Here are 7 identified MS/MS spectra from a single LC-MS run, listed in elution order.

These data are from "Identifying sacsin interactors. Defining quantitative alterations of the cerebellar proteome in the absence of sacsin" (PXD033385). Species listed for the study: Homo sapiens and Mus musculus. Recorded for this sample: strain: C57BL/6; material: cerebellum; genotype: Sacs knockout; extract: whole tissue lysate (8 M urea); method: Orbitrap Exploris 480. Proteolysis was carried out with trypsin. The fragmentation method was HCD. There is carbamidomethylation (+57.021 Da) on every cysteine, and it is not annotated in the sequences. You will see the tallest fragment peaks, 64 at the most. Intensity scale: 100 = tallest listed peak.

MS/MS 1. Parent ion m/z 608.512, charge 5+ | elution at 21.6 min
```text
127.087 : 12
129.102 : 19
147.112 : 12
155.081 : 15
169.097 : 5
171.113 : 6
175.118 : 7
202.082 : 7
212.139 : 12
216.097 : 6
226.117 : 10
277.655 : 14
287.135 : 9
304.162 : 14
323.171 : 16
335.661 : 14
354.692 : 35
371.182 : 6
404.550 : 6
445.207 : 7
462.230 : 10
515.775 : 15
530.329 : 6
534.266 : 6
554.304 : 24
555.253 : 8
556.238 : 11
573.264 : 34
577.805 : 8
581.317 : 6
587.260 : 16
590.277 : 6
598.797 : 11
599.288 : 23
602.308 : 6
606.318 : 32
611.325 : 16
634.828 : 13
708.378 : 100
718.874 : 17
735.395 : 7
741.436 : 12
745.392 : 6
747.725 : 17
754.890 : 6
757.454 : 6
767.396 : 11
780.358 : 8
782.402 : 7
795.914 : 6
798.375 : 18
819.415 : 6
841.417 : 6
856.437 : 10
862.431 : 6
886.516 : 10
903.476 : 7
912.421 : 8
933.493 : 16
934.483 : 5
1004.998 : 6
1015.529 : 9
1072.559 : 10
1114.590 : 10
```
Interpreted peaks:
127.087,internal-GP-CO
155.081,internal-GP
169.097,internal-PA
175.118,y1
216.097,internal-SQ
226.117,internal-QP
277.655,y5++
323.171,internal-PPQ
354.692,y7++
445.207,b4
515.775,y10++
534.266,internal-PPPQGG
554.304,y5
555.253,b5-H2O
556.238,b5-NH3
573.264,b5
581.317,internal-PAQQR
611.325,y6
708.378,y7
747.725,y22+++
780.358,b8-H2O
782.402,y16++
798.375,b8
819.415,y8-NH3
933.493,y9
1004.998,b20++
1015.529,y20-NH3++
1072.559,y21++
Top hit: QTSQQPAGPPAQQRPPPQGGPPQPGPGPQR (prob. 0.90)

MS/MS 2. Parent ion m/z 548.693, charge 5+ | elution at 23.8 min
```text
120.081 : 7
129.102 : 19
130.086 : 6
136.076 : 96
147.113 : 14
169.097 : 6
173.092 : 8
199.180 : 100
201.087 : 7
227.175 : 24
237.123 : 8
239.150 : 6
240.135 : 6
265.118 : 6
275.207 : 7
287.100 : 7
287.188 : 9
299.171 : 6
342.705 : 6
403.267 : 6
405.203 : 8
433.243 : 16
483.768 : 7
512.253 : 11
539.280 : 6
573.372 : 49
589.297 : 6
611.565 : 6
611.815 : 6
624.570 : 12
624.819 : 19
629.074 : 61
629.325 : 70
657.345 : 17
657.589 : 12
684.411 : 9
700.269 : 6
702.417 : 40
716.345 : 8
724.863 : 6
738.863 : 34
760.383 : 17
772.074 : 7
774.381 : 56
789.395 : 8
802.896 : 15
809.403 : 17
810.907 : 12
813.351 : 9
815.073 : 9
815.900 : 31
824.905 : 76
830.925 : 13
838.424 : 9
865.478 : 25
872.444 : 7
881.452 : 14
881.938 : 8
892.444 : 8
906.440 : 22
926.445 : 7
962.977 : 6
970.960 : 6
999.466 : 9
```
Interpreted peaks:
129.102,y1-H2O
130.086,y1-NH3
136.076,imm. Y
147.113,y1
199.180,a2
227.175,b2
275.207,y2
287.188,y5++
299.171,internal-GIQ
342.705,y6-H2O++
403.267,y3
433.243,y7++
483.768,y8++
539.280,y10-NH3++
573.372,y5
684.411,y6-H2O
702.417,y6
789.395,y14++
838.424,y23+++
865.478,y7
Top hit: LIAEGTAPRRPQPEEGATYEGIQKK (prob. 0.90)

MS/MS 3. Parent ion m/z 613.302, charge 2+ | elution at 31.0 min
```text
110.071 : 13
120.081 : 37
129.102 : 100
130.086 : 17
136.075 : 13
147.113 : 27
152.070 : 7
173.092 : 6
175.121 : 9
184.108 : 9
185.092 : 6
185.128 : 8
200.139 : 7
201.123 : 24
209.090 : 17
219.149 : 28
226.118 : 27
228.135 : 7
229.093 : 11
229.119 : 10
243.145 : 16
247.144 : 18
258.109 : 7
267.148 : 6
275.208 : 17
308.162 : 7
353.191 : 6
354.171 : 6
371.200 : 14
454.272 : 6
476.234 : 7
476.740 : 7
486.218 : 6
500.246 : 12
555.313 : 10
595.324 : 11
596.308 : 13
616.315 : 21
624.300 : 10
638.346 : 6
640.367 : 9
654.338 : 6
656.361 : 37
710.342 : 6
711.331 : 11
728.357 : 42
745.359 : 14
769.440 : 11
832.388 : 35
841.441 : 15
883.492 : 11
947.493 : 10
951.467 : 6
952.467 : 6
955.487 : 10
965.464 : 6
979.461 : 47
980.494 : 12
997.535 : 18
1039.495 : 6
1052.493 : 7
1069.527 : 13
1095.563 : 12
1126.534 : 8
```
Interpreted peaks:
120.081,imm. F
175.121,y1
219.149,a2
247.144,b2
258.109,internal-EGA
616.315,y6
745.359,y7
832.388,y8
979.461,y9
1126.534,y10
Top hit: VFFSEGAQANR (prob. 0.99)

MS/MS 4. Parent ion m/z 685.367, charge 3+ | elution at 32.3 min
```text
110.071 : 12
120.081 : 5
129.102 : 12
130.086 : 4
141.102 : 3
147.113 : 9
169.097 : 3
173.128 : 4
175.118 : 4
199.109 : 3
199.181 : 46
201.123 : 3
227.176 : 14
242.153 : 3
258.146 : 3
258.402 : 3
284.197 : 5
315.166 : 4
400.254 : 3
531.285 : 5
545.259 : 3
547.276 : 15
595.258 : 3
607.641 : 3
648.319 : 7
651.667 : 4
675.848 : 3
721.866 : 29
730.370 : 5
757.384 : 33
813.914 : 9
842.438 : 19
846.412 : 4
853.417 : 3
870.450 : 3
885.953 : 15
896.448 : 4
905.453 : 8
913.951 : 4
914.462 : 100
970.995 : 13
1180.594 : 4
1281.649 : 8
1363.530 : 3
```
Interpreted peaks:
129.102,y1-H2O
130.086,y1-NH3
147.113,y1
173.128,internal-VT-CO
199.109,internal-TP
199.181,a2
201.123,internal-VT
227.176,b2
258.146,y2-H2O
284.197,b3
315.166,internal-LGSG
547.276,y5
648.319,y6
721.866,y15++
730.370,y7-NH3
757.384,y16++
842.438,y18++
885.953,y19++
905.453,y20-H2O++
914.462,y20++
Top hit: LLGSGLAGGSSRGPPVTPSSEK (prob. 0.90)

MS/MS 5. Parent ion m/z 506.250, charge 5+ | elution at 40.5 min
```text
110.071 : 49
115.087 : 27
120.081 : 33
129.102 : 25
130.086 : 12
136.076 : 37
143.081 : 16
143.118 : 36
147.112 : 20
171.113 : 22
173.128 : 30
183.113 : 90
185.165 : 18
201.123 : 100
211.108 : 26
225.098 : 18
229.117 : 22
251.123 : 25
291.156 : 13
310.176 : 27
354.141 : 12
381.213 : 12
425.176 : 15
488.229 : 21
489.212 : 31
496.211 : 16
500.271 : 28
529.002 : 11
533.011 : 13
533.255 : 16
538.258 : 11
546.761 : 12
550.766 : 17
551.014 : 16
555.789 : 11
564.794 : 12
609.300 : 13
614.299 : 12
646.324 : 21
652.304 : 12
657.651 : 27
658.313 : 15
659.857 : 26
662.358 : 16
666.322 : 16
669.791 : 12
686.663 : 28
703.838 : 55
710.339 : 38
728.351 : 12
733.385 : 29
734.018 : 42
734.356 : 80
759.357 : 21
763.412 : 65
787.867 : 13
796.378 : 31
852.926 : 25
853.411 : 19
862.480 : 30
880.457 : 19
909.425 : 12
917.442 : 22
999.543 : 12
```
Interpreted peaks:
110.071,imm. H
115.087,internal-AA-CO
129.102,y1-H2O
130.086,y1-NH3
136.076,imm. Y
143.081,internal-AA
143.118,internal-VA-CO
147.112,y1
171.113,internal-VA
201.123,a2
211.108,b2-H2O
225.098,internal-SH
229.117,b2
310.176,b3-H2O
354.141,internal-SHE
381.213,b4-H2O
425.176,internal-ASHE
500.271,y8++
555.789,y9-H2O++
564.794,y9++
646.324,y10++
657.651,y16+++
662.358,y5
686.663,y17+++
703.838,y11++
710.339,y18+++
734.018,y19+++
734.356,y19+++ iso1
759.357,y12-NH3++
763.412,y6
787.867,y13-NH3++
796.378,y13++
852.926,y14++
862.480,y7
917.442,y15++
999.543,y8
Top hit: EVVAASHELGQDYEHVTMLRDK (prob. 0.99)

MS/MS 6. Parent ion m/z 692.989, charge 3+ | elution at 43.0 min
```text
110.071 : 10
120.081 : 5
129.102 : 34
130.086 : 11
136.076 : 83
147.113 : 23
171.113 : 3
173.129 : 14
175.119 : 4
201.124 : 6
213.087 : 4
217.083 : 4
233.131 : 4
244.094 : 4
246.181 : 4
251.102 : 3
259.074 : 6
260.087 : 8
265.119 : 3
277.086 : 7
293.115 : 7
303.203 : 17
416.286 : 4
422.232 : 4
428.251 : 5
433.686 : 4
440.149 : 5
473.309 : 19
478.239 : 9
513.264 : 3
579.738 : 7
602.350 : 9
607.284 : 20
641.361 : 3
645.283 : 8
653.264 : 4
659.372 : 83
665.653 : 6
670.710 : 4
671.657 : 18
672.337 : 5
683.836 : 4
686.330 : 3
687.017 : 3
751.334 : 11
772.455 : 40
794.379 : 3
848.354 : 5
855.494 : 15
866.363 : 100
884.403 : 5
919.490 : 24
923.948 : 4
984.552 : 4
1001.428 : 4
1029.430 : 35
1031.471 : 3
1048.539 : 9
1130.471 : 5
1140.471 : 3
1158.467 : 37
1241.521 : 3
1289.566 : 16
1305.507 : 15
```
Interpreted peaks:
129.102,y1-H2O
130.086,y1-NH3
136.076,imm. Y
147.113,y1
171.113,internal-LG
217.083,internal-ES
244.094,internal-GEG
246.181,y2
259.074,internal-EM(+15.99)-H2O
260.087,internal-SGD
265.119,internal-YE-CO
277.086,internal-EM(+15.99)
293.115,internal-YE
303.203,y3
416.286,y4
433.686,b8++
440.149,internal-YEM(+15.99)
473.309,y5
478.239,b4
579.738,b10++
602.350,y6
607.284,b5
641.361,y7-H2O
659.372,y7
671.657,precursor-CH4SO+++
751.334,b7
772.455,y8
848.354,b8-H2O
855.494,y9-CH4SO
866.363,b8
919.490,y9
1001.428,a9
1029.430,b9
1048.539,y10
1130.471,a10
1140.471,b10-H2O
1158.467,b10
1305.507,b11
Top hit: RTGYESGDYEM(+15.99)LGEGLGVK (prob. 0.99)

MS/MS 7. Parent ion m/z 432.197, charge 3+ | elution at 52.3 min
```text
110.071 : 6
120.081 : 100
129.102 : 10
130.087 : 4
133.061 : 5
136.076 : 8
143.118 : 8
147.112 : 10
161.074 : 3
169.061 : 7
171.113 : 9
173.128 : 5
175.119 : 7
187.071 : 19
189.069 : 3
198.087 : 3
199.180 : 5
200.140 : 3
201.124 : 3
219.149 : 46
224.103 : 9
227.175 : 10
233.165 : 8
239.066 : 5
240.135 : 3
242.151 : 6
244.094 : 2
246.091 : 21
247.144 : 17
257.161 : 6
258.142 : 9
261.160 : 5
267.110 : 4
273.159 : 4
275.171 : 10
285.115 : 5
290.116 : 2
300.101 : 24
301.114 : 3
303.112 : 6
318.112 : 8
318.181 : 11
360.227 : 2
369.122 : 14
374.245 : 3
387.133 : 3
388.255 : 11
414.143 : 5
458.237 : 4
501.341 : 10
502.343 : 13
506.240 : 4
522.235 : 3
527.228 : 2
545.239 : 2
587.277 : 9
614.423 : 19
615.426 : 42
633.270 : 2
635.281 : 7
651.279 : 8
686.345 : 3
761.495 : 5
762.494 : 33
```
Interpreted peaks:
169.061,b2-H2O
175.119,y1
187.071,b2
290.116,a3
300.101,b3-H2O
318.112,b3
414.143,b4-H2O
458.237,y4-CH4SO
522.235,y4
527.228,b5-H2O
545.239,b5
587.277,y5-CH4SO
633.270,y5-H2O
651.279,y5
686.345,y6-CH4SO
Top hit: EGMNIVEAM(+15.99)ER (prob. 0.90)